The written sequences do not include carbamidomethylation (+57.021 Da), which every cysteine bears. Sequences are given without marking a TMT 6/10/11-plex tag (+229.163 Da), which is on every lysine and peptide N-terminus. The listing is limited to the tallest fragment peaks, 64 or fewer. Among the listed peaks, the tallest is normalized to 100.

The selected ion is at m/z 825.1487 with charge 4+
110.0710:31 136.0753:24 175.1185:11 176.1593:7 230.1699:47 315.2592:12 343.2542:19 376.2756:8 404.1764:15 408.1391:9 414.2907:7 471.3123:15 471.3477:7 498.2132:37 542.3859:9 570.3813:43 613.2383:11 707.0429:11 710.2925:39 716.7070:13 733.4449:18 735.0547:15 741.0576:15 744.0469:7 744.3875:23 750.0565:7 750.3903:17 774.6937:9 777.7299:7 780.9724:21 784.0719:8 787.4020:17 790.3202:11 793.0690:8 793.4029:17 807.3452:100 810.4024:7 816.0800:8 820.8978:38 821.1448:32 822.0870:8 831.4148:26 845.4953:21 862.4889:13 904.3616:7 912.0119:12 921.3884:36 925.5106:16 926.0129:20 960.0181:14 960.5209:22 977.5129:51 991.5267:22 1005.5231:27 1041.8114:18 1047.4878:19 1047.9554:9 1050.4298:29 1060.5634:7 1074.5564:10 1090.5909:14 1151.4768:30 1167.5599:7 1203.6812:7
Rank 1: IAGVYEDLLKECCHTENPPDCYR
Confidence: 99%
PTMs: only the fixed ones
Formula: C136[13C]8H223N35[15N]2O45S3
Monoisotopic mass: 3296.5670 Da
Backbone bonds with an ion: 21 of 22
Protein: Albumin domain-containing protein (AFM, A0ABI7XFI2)
Taxon: Felis catus
Observed mass: 3296.566 Da
Residues the ladder does not order: C21-Y22
Interpreted peaks: {"110.0710": "imm H", "136.0753": "imm Y", "175.1185": "y1", "230.1699": "cleaved tag", "315.2592": "a1", "343.2542": "b1", "404.1764": "y6²⁺", "408.1391": "internal-YED", "414.2907": "b2", "471.3123": "b3", "471.3477": "internal-LK", "498.2132": "y3", "542.3859": "a4", "570.3813": "b4", "613.2383": "y4", "710.2925": "y5", "733.4449": "b5", "750.0565": "b15³⁺", "750.3903": "b15³⁺ isotope", "780.9724": "b10²⁺", "790.3202": "y6-NH3", "793.0690": "b16³⁺", "793.4029": "b16³⁺ isotope", "807.3452": "y6", "820.8978": "precursor-NH3⁴⁺", "821.1448": "precursor-NH3⁴⁺ isotope", "845.4953": "b11²⁺", "862.4889": "b6", "904.3616": "y7-NH3", "921.3884": "y7", "925.5106": "b12²⁺", "926.0129": "b12²⁺ isotope", "977.5129": "b7", "1005.5231": "b13²⁺", "1047.9554": "y14²⁺", "1050.4298": "y8", "1090.5909": "b8", "1151.4768": "y9", "1203.6812": "b9"}

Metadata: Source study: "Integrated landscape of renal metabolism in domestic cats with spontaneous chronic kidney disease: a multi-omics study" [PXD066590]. Taxon: Felis catus. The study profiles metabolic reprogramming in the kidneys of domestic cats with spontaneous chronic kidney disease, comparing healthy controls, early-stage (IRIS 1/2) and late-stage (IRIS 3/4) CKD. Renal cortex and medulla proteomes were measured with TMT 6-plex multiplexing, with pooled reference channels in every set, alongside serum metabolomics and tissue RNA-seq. The sample: material: kidney medulla. The digestion used trypsin. The instrument was Orbitrap Fusion Lumos.